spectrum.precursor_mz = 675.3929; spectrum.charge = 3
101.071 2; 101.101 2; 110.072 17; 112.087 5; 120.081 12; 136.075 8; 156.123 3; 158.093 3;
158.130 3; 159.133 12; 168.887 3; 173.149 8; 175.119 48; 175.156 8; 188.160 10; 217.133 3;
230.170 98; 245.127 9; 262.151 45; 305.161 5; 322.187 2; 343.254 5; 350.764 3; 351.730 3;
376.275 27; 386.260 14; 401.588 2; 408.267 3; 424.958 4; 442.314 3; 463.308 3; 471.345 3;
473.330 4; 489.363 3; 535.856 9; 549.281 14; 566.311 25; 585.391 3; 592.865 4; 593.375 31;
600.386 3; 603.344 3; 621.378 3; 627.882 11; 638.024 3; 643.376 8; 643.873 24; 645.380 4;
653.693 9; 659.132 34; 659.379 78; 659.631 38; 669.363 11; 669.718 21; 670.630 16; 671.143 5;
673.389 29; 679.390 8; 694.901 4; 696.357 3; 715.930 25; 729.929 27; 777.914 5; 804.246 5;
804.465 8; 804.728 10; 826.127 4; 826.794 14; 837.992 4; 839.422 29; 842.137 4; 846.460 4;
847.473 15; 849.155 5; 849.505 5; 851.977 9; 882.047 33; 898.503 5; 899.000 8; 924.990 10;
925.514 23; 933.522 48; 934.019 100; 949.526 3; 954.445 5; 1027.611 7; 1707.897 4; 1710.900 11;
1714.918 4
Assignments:
mz,ion
175.119,y1
322.187,y2
566.311,y4
679.390,y5
839.422,y6
954.445,y7
471.345,b2
585.391,b3
535.856,b5^2
593.375,b6^2
673.389,b7^2
729.929,b8^2
851.977,b10^2
925.514,b11^2
158.093,y1-NH3
305.161,y2-NH3
549.281,y4-NH3
669.718,p-NH3^3
101.071,Imm-Q
112.087,Imm-R-NH3
120.081,Imm-F
230.170,cleaved tag
Possible peptides:
* IK(tmt)NQK(tmt)DC(cam)IPFFR: fairly high, 90%
Formula: C87[13C]8H152N22[15N]2O22S
Theoretical neutral mass: 2023.1443 Da
Explained intensity: 34%
Cleavages seen: 8 of 11
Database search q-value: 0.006
Organism: Mus musculus
Residues whose order the peaks leave open: I1-K2, Q4-K5, P9-F10

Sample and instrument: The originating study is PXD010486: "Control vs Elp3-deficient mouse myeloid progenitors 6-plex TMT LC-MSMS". Taxonomy: Mus musculus. Conditions of this sample: material: bone marrow myeloid progenitor cells (Lineage- Sca1- Kit+); genotypes mixed: control (Elp3 floxed) and Elp3-deficient (Elp3 floxed vav-iCre), 3 each. Digestion protease: trypsin. The instrument in this experiment was Q Exactive.